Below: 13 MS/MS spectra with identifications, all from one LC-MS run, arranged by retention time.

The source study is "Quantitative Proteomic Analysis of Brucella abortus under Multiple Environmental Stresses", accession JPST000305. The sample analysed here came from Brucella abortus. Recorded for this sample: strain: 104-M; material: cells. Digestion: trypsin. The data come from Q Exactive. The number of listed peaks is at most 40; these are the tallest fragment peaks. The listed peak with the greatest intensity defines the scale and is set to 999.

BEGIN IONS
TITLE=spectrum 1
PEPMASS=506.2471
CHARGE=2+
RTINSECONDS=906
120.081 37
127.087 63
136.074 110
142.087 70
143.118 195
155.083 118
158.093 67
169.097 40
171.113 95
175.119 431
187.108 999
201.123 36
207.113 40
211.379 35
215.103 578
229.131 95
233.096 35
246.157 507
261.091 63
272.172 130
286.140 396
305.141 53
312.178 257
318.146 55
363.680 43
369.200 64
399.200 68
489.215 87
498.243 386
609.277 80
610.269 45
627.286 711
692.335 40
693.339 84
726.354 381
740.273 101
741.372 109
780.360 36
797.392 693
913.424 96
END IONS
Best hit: DVAVEGEHR, probability 99%
Modified residues: none | Calculated monoisotopic mass: 1010.4781 Da
Peaks accounted for: 175.119 y1+, 312.178 y2+, 498.243 y4+, 627.286 y5+, 726.354 y6+, 363.680 y6++, 797.392 y7+, 399.200 y7++, 215.103 b2+, 286.140 b3+, 158.093 y1-NH3+, 609.277 y5-H2O+, 305.141 y5-H2O++, 780.360 y7-NH3+, 187.108 a2+, 143.118 int(VA-CO), 171.113 int(VA)

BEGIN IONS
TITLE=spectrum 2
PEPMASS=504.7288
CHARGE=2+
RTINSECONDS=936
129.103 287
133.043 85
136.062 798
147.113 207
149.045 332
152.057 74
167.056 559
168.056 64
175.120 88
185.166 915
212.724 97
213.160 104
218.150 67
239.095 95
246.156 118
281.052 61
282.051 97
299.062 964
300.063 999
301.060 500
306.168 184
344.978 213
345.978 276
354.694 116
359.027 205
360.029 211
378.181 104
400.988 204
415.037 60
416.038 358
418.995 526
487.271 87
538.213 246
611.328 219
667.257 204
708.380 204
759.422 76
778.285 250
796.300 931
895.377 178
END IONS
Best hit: LVEEC(cam)C(cam)AK, probability 99%
Modified residues: carbamidomethylation on C5 and carbamidomethylation on C6 | Calculated monoisotopic mass: 1007.4416 Da
Peaks accounted for: 147.113 y1+, 218.150 y2+, 378.181 y3+, 538.213 y4+, 667.257 y5+, 796.300 y6+, 895.377 y7+, 213.160 b2+, 129.103 y1-H2O+, 778.285 y6-H2O+, 185.166 a2+, 133.043 imm. C(cam)

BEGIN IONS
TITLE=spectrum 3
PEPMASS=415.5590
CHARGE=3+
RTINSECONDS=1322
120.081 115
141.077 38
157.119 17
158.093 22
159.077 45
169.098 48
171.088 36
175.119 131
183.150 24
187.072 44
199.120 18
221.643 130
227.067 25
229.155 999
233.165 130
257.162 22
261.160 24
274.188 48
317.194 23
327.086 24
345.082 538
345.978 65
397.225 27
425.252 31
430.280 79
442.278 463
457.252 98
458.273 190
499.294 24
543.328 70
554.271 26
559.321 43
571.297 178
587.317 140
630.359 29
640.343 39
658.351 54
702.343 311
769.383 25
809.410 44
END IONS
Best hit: RSTLEDTPAVR, probability 99%
Modified residues: none | Calculated monoisotopic mass: 1243.6521 Da
Peaks accounted for: 175.119 y1+, 274.188 y2+, 442.278 y4+, 221.643 y4++, 543.328 y5+, 658.351 y6+, 458.273 b4+, 587.317 b5+, 702.343 b6+, 158.093 y1-NH3+, 257.162 y2-NH3+, 425.252 y4-NH3+, 640.343 y6-H2O+, 769.383 y7-H2O+, 317.194 a3+, 430.280 a4+, 559.321 a5+

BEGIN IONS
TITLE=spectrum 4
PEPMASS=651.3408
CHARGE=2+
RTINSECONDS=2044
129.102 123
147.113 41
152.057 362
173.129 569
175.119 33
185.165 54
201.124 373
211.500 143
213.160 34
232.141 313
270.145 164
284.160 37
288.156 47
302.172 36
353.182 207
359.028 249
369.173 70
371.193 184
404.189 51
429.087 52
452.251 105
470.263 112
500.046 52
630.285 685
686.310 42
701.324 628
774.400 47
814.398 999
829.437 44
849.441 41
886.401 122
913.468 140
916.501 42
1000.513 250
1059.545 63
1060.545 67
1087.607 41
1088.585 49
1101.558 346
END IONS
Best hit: TVTSVIAPEGDGR, probability 99%
Modified residues: none | Calculated monoisotopic mass: 1300.6623 Da
Peaks accounted for: 175.119 y1+, 232.141 y2+, 404.189 y4+, 630.285 y6+, 701.324 y7+, 913.468 y9+, 1000.513 y10+, 1101.558 y11+, 201.124 b2+, 302.172 b3+, 284.160 b3-H2O+, 371.193 b4-H2O+, 470.263 b5-H2O+, 173.129 a2+, 185.165 int(VI-CO), 213.160 int(VI), 270.145 int(VTS-H2O), 288.156 int(VTS)

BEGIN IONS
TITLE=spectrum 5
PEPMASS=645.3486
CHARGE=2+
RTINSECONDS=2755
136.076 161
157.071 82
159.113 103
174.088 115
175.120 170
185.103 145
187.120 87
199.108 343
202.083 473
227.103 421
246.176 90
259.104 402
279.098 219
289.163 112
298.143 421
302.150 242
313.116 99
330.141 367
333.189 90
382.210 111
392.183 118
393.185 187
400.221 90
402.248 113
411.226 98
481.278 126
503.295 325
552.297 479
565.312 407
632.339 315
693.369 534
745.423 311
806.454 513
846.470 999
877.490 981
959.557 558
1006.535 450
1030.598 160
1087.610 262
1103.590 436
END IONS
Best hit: VSPEALQYINR, probability 99%
Modified residues: none | Calculated monoisotopic mass: 1288.6776 Da
Peaks accounted for: 175.120 y1+, 289.163 y2+, 402.248 y3+, 565.312 y4+, 693.369 y5+, 806.454 y6+, 877.490 y7+, 1006.535 y8+, 1103.590 y9+, 552.297 y9++, 159.113 a2+, 298.143 int(PEA), 411.226 int(PEAL), 136.076 imm. Y

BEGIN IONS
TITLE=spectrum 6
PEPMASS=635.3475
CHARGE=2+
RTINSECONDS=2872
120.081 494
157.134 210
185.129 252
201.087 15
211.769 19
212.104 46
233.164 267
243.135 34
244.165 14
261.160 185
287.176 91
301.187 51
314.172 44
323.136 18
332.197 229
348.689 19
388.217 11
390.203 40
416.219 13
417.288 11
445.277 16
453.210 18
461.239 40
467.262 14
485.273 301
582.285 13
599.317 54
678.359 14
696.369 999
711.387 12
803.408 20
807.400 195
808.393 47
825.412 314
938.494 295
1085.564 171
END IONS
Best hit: ALFLEPNPSGPK, probability 99%
Modified residues: none | Calculated monoisotopic mass: 1268.6765 Da
Peaks accounted for: 244.165 y2+, 301.187 y3+, 388.217 y4+, 485.273 y5+, 599.317 y6+, 696.369 y7+, 348.689 y7++, 825.412 y8+, 938.494 y9+, 1085.564 y10+, 185.129 b2+, 332.197 b3+, 445.277 b4+, 467.262 y5-H2O+, 582.285 y6-NH3+, 678.359 y7-H2O+, 807.400 y8-H2O+, 808.393 y8-NH3+, 461.239 y9-NH3++, 157.134 a2+, 417.288 a4+, 212.104 int(PN), 233.164 int(LF-CO), 243.135 int(LE), 261.160 int(LF), 390.203 int(FLE), 453.210 int(PNPSG), 120.081 imm. F

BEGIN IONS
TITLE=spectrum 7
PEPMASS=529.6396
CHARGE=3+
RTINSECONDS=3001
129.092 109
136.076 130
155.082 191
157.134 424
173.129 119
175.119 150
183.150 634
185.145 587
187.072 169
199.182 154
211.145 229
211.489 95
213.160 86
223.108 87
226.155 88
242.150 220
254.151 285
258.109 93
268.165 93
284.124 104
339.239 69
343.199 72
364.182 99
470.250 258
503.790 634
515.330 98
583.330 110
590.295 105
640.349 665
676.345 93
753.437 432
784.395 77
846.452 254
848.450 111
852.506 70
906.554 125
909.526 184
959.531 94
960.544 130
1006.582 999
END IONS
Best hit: LAGEPLPGVIGIGHTR, probability 99%
Modified residues: none | Calculated monoisotopic mass: 1585.8940 Da
Peaks accounted for: 175.119 y1+, 470.250 y4+, 583.330 y5+, 640.349 y6+, 753.437 y7+, 852.506 y8+, 909.526 y9+, 1006.582 y10+, 503.790 y10++, 242.150 b3+, 157.134 a2+, 155.082 int(PG), 183.150 int(PL-CO), 187.072 int(GE), 211.145 int(PL), 213.160 int(VI), 254.151 int(PGV), 258.109 int(AGE), 268.165 int(LPG), 284.124 int(GEP)

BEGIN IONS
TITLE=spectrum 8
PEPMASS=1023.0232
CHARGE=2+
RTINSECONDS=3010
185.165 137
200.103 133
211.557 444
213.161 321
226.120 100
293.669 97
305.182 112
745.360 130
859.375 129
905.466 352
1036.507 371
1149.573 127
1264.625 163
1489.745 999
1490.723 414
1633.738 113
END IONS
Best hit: VIAQGSPQDIMANTNSLTGK, probability 90%
Modified residues: none | Calculated monoisotopic mass: 2044.0259 Da
Peaks accounted for: 305.182 y3+, 905.466 y9+, 1036.507 y10+, 1149.573 y11+, 1264.625 y12+, 1489.745 y14+, 745.360 y14++, 213.161 b2+, 185.165 a2+, 200.103 int(AQ), 226.120 int(PQ)

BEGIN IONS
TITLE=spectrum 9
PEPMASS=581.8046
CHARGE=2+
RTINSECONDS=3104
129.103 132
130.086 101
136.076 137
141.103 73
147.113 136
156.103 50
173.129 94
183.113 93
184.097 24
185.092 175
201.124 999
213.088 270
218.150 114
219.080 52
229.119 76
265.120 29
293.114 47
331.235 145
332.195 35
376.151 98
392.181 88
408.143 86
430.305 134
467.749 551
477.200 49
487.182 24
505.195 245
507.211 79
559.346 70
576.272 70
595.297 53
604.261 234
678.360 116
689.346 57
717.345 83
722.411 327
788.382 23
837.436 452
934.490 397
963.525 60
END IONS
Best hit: DLPDYEVLAK, probability 99%
Modified residues: none | Calculated monoisotopic mass: 1161.5918 Da
Peaks accounted for: 147.113 y1+, 218.150 y2+, 331.235 y3+, 430.305 y4+, 559.346 y5+, 722.411 y6+, 837.436 y7+, 934.490 y8+, 467.749 y8++, 229.119 b2+, 604.261 b5+, 129.103 y1-H2O+, 130.086 y1-NH3+, 201.124 a2+, 576.272 a5+, 185.092 int(PD-CO), 213.088 int(PD), 265.120 int(YE-CO), 293.114 int(YE), 376.151 int(PDY), 392.181 int(YEV), 408.143 int(DYE), 505.195 int(PDYE), 507.211 int(DYEV), 717.345 int(PDYEVL), 136.076 imm. Y

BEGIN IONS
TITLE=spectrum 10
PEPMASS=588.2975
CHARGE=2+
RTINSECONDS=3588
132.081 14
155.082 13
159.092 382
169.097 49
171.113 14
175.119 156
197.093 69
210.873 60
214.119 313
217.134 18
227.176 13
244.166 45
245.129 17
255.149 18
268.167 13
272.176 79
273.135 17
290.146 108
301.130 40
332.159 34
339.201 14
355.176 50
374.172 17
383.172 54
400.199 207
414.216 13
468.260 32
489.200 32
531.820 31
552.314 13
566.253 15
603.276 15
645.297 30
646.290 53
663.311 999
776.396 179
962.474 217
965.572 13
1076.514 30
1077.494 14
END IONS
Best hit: VNWIPFEDR, probability 99%
Modified residues: none | Calculated monoisotopic mass: 1174.5771 Da
Peaks accounted for: 175.119 y1+, 290.146 y2+, 566.253 y4+, 663.311 y5+, 332.159 y5++, 776.396 y6+, 962.474 y7+, 1076.514 y8+, 214.119 b2+, 400.199 b3+, 645.297 y5-H2O+, 646.290 y5-NH3+, 197.093 b2-NH3+, 383.172 b3-NH3+, 217.134 int(PF-CO), 245.129 int(PF), 273.135 int(NW-CO), 301.130 int(NW), 374.172 int(PFE), 414.216 int(NWI), 489.200 int(PFED), 159.092 imm. W

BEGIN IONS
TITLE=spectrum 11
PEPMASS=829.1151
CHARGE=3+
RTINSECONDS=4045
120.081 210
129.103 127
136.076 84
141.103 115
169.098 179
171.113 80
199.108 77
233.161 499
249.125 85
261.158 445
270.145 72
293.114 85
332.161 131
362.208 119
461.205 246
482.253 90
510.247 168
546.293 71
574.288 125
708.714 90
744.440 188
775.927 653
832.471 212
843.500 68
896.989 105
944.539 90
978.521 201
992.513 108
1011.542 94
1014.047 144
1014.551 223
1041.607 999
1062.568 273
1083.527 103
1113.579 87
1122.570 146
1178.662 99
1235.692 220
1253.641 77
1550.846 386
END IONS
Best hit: IFTPAYELPFAGHPTVGAAVSLAR, probability 99%
Modified residues: none | Calculated monoisotopic mass: 2484.3165 Da
Peaks accounted for: 744.440 y8+, 843.500 y9+, 944.539 y10+, 1041.607 y11+, 1178.662 y12+, 1235.692 y13+, 1550.846 y16+, 775.927 y16++, 832.471 y17++, 896.989 y18++, 978.521 y19++, 1014.047 y20++, 1062.568 y21++, 708.714 y21+++, 261.158 b2+, 362.208 b3+, 1011.542 b20-H2O++, 233.161 a2+, 141.103 int(PA-CO), 169.098 int(PA), 171.113 int(AV), 199.108 int(TP), 249.125 int(FT), 270.145 int(TPA), 293.114 int(YE), 332.161 int(PAY), 461.205 int(PAYE), 510.247 int(PFAGH), 574.288 int(PAYEL), 120.081 imm. F, 136.076 imm. Y, 1014.551 y20++ 13C

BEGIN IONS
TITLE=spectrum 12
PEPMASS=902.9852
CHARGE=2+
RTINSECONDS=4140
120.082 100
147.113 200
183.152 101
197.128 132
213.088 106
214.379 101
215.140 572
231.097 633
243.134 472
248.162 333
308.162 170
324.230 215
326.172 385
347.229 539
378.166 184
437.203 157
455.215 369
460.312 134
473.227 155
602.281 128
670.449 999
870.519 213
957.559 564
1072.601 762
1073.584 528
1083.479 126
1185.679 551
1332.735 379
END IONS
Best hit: EITEFLDSAEPLIVTK, probability 99%
Modified residues: none | Calculated monoisotopic mass: 1803.9506 Da
Peaks accounted for: 147.113 y1+, 248.162 y2+, 347.229 y3+, 460.312 y4+, 670.449 y6+, 870.519 y8+, 957.559 y9+, 1072.601 y10+, 1185.679 y11+, 1332.735 y12+, 243.134 b2+, 473.227 b4+, 326.172 b3-H2O+, 455.215 b4-H2O+, 602.281 b5-H2O+, 215.140 a2+, 213.088 int(TE-H2O), 231.097 int(TE), 324.230 int(PLI), 378.166 int(TEF), 120.082 imm. F

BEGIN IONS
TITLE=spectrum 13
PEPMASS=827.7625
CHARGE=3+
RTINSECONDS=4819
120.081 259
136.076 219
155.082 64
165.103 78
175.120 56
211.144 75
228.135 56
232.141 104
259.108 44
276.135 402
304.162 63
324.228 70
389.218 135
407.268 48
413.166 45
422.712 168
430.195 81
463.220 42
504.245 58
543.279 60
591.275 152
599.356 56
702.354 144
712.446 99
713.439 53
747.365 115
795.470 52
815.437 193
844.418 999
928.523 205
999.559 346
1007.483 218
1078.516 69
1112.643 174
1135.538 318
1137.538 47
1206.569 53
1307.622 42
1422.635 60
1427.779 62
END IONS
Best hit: FQLPLITFVDTAGAYPGVSAEER, probability 99%
Modified residues: none | Calculated monoisotopic mass: 2480.2587 Da
Peaks accounted for: 175.120 y1+, 304.162 y2+, 504.245 y4+, 591.275 y5+, 747.365 y7+, 844.418 y8+, 422.712 y8++, 1007.483 y9+, 1078.516 y10+, 1135.538 y11+, 1206.569 y12+, 1307.622 y13+, 1422.635 y14+, 276.135 b2+, 389.218 b3+, 599.356 b5+, 712.446 b6+, 259.108 b2-NH3+, 795.470 b7-H2O+, 155.082 int(PG), 211.144 int(LP), 324.228 int(LPL), 463.220 int(TFVD), 120.081 imm. F, 136.076 imm. Y